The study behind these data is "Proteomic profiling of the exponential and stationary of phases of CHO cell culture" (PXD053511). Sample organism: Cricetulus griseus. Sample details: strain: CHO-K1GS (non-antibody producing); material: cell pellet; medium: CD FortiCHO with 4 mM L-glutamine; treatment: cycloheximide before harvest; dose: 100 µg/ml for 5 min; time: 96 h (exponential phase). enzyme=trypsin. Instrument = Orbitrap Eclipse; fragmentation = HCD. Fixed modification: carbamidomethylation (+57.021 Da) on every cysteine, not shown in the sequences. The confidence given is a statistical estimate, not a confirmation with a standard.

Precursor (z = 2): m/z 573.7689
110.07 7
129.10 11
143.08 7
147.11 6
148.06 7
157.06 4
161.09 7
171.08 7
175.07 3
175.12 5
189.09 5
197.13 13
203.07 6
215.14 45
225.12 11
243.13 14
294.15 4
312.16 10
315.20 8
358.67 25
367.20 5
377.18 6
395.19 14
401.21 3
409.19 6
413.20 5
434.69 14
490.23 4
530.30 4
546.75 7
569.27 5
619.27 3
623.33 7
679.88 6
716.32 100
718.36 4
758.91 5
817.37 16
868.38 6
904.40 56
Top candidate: ELSTPERGEE - confident, 99%
Formula: C46H75N13O21 | Calculated mass: 1145.5200 Da | Precursor error: +2.8 ppm | Cleavages seen: 6 of 9 | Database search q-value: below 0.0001 | Residues whose order the peaks leave open: E1-L2, R7-E9
Labelled peaks:
- 148.06: y1
- 161.09: internal ST-CO
- 171.08: internal ST-H2O
- 189.09: internal ST
- 215.14: a2
- 225.12: b2-H2O
- 243.13: b2
- 312.16: b3-H2O
- 358.67: y6++
- 409.19: y7++
- 413.20: b4-H2O
- 490.23: y4
- 569.27: internal PERGE
- 619.27: y5
- 716.32: y6
- 817.37: y7
- 904.40: y8